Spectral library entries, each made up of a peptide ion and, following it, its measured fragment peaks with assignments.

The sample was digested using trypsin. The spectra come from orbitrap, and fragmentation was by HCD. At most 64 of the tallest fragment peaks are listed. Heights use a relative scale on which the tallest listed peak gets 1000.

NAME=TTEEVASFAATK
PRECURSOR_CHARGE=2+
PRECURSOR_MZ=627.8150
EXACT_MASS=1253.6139
#m/z|height|label
101.0714|74|
102.0554|271|imm(E)
110.0718|255|
112.0763|96|
120.0815|240|imm(F)
129.1030|557|y1-H2O+
130.0869|901|y1-NH3+
136.0764|1000|
141.0666|118|AS-H2O internal
143.1185|71|VA-CO internal
147.1136|332|y1+
157.0980|226|
159.0772|146|AS internal
169.1344|61|
171.1135|78|VA internal
173.1295|284|
175.1091|854|a2+
183.1138|94|
185.0931|764|b2-H2O+
201.1247|167|EV-CO internal
203.1040|725|b2+
207.1141|84|SF-CO internal
213.0882|106|TE-H2O internal
219.1144|63|FA internal
229.1194|73|EV internal
230.1510|108|y2-H2O+
231.0990|336|TE internal
235.1087|113|SF internal
235.1456|224|
240.1352|122|VAS-H2O internal
241.0830|107|EE-H2O internal
248.1619|456|y2+
258.1463|84|VAS internal
259.0939|281|EE internal
263.1408|108|
270.1093|104|
286.1407|122|
288.1363|94|ASF-H2O internal
306.1466|205|ASF internal
314.1360|376|b3-H2O+
319.1998|315|y3+
332.1458|112|b3+
340.1526|90|EEV-H2O internal
358.1621|81|EEV internal
360.1419|125|TEE internal
377.1848|208|ASFA internal
390.2371|293|y4+
443.1788|66|b4-H2O+
444.2833|69|
448.2208|80|
461.1894|143|b4+
498.2235|65|
537.3074|197|y5+
580.3124|66|
624.3388|374|y6+
677.3682|76|y7-H2O+
679.3816|62|
695.3763|641|y7+
794.4448|361|y8+
905.4791|87|y9-H2O+
923.4865|286|y9+
1034.5271|97|y10-H2O+
1051.5475|101|
1052.5338|280|y10+
Confidence: secure, 99%

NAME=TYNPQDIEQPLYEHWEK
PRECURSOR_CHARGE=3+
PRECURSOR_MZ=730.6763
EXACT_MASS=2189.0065
#m/z|height|label
101.0712|208|imm(Q)
102.0552|107|imm(E)
104.0528|49|
110.0716|191|imm(H)
115.0868|73|
120.0811|289|
129.0665|49|
129.1027|328|y1-H2O+
130.0653|60|
130.0865|92|y1-NH3+
136.0761|708|imm(Y)
147.1132|176|y1+
159.0922|193|imm(W)
170.0929|153|
171.1138|56|
173.1292|52|
175.1196|159|
183.1134|61|
183.1499|74|PL-CO internal
187.1452|55|
201.1244|160|DI-CO internal
211.1446|52|PL internal
213.1238|65|
215.1398|61|
218.0965|177|
226.1194|151|PQ internal
229.1188|82|DI internal
237.1243|1000|a2+
244.0929|76|QD internal
246.0920|142|
265.1190|243|b2+
278.1142|70|YN internal
279.0979|52|
283.1456|57|
294.1822|52|
300.1556|55|y4++
312.1584|51|
312.1933|112|
341.1467|333|PQD internal
345.1605|56|
379.1635|54|b3+
426.2357|64|
430.1714|49|YEH internal
454.2319|73|PQDI internal
455.1907|76|NPQD internal
462.2376|94|y3+
583.2756|100|PQDIE internal
599.2950|150|y4+
640.3134|68|PLYEH internal
669.3129|76|
711.3339|61|PQDIEQ internal
728.3372|82|y5+
891.4028|175|y6+
899.3603|57|
900.3611|72|
999.4415|81|
1004.4874|56|y7+
1035.4595|53|
1101.5447|286|y8+
1115.5286|55|
1145.5079|50|
1146.5007|166|
1212.5780|58|y9-NH3+
1358.6443|52|y10+
Confidence: secure, 99%

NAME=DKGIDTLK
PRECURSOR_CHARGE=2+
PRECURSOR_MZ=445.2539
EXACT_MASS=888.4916
#m/z|height|label
101.0714|73|
101.1077|56|imm(K)
102.0553|109|
110.0717|108|
120.0813|55|
129.1028|1000|y1-H2O+
130.0868|385|y1-NH3+
136.0763|142|
143.1187|51|
147.1135|579|y1+
149.0456|56|
155.0822|46|
157.1342|67|
167.0560|104|
169.1342|38|
171.1136|35|
173.1293|95|
175.1198|138|
185.1294|60|
187.1450|68|
199.1816|56|
201.1246|37|
209.0932|102|
215.1400|37|
217.0831|50|
218.1512|34|
225.0442|46|
226.1197|83|b2-H2O+
227.1040|42|b2-NH3+
240.1353|53|
244.1305|73|b2+
248.1615|36|
254.1509|54|
258.1458|83|
260.1980|195|y2+
286.1410|72|GID internal
312.1568|34|
332.6890|34|
341.0181|38|
343.1635|44|
355.1623|36|
359.0304|464|
361.2462|128|y3+
383.1578|41|
387.1876|50|GIDT internal
401.1685|79|
414.2370|43|b4+
416.2165|57|
436.7431|51|precursor-NH3++
447.2220|82|
476.2745|93|y4+
484.2060|101|
502.2169|95|
512.2380|46|b5-NH3+
529.2592|74|b5+
567.3209|38|
612.3027|38|b6-H2O+
630.3100|91|b6+
646.3819|221|y6+
661.3051|86|
664.3694|60|
715.4036|49|a7+
743.3962|62|b7+
761.4081|409|
Confidence: probable, 95%